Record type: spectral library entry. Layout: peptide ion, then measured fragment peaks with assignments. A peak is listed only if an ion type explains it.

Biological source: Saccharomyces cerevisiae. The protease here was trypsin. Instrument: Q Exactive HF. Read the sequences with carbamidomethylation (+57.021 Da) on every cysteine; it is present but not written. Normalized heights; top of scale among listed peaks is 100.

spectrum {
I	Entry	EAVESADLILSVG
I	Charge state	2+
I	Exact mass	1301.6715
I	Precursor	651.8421
175.108,100.0 y2+;
300.155,32.4 b3+;
411.186,22.4 b4-H2O+;
429.199,30.3 b4+;
498.220,43.9 b5-H2O+;
516.226,29.0 b5+;
569.256,31.4 b6-H2O+;
684.276,24.5 b7-H2O+;
702.294,77.6 b7+;
815.382,28.9 b8+
}
Confidence: 98%